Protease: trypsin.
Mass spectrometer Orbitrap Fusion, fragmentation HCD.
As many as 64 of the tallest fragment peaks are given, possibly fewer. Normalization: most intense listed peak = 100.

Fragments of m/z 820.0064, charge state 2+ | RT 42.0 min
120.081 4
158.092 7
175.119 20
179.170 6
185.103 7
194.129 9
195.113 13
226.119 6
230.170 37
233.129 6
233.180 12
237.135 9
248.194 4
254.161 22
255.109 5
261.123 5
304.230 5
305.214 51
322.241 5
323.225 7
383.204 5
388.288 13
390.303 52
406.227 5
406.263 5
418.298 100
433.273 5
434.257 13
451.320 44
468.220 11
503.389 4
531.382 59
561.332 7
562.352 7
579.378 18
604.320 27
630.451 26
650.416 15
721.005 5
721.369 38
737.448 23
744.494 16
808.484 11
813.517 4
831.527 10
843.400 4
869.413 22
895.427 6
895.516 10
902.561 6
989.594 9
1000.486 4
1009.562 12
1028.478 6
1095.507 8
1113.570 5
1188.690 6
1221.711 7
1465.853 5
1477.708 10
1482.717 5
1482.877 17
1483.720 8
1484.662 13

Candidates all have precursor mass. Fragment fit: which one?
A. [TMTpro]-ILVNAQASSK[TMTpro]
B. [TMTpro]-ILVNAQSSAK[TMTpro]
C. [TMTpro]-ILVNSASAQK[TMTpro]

C fits best.

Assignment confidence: secure, 99%
Peak annotations: 305.214 = tag ion, 390.303 = a1, 418.298 = b1, 451.320 = y1, 503.389 = a2, 531.382 = b2, 562.352 = y2-NH3, 579.378 = y2, 630.451 = b3, 650.416 = y3, 737.448 = y4, 744.494 = b4, 808.484 = y5, 813.517 = b5-H2O, 831.527 = b5, 895.516 = y6, 902.561 = b6, 989.594 = b7, 1009.562 = y7, 1188.690 = b9, 1221.711 = y9